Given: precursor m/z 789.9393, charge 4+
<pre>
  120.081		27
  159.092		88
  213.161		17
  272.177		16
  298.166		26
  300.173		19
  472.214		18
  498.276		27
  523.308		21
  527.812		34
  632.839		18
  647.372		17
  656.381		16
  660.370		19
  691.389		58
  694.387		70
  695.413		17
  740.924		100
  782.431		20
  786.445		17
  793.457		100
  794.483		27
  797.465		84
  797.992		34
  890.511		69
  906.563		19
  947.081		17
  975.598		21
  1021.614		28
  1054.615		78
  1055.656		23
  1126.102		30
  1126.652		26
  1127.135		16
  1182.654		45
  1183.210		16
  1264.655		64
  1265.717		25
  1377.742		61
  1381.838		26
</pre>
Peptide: (+42.01)-ARDIPVVIDADGLWLVAQQPALIHGYRK
Match probability: 99%
Modified residues: acetylation on the N-terminus
Elemental formula: C145H230N40O39
Calculated monoisotopic mass: 3155.7244 Da
Intensity explained: 69%
Backbone bonds with an ion: 13 of 27
From protein: ATP-dependent (S)-NAD(P)H-hydrate dehydratase (NAXD, Q8IW45)
Protein's organism: Homo sapiens
Order taken from the database: A1-I4, D9-G12, A17-Q19, P20-I23, G25-K28
Labelled peaks: 159.092: Imm-W; 213.161: internal VI; 272.177: internal LW-CO; 298.166: b5²⁺; 300.173: internal LW; 498.276: b4; 523.308: y4; 527.812: y9²⁺; 632.839: b12²⁺; 660.370: y5; 691.389: y12²⁺; 694.387: b6; 740.924: y13²⁺; 793.457: b7; 797.465: y14²⁺; 890.511: y15²⁺; 1054.615: y9; 1126.102: y20²⁺; 1264.655: b12; 1377.742: b13

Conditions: Sample from Homo sapiens. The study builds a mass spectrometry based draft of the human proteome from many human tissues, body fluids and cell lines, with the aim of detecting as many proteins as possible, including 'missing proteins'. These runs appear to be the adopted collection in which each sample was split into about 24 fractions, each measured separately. Protease for the digest: trypsin. Peptide fragmentation: HCD.